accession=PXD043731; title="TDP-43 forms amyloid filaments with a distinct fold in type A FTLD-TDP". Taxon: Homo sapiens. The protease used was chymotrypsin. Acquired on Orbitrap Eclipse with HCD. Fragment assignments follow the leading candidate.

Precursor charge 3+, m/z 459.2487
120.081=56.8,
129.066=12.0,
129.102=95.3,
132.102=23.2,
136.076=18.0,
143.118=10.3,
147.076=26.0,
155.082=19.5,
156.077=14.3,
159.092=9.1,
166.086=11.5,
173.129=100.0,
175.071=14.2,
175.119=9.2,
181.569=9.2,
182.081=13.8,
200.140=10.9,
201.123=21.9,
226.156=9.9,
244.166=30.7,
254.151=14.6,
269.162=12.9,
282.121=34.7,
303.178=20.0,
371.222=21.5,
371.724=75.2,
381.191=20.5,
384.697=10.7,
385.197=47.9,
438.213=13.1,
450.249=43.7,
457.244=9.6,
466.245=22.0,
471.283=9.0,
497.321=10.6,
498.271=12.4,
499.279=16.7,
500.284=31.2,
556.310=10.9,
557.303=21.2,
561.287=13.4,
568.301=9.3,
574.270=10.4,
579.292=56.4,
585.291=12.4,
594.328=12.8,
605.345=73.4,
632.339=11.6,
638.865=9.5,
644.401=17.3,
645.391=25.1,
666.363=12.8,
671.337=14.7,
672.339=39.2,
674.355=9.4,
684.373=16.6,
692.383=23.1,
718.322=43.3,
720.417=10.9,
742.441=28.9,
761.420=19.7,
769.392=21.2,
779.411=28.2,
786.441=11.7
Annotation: 166.086 = y1; 450.249 = y3; 579.292 = y4; 692.383 = y5; 779.411 = y6; 200.140 = b2; 500.284 = b6; 684.373 = b8; 561.287 = y4-H2O; 674.355 = y5-H2O; 666.363 = b8-H2O; 120.081 = Imm-F
Proposed sequence: AKVSGGPSLEQRF
ID confidence: confident
Mods: none
Calculated monoisotopic mass: 1374.7256 Da
Error: -0.9 ppm
Intensity explained: 21%
Bond coverage: 7 of 12
Protein match: Eukaryotic translation initiation factor 3 subunit L (EIF3L, Q9Y262)
Location: 142-154
Residues whose order the peaks leave open: A1-K2, V3-G6, Q11-R12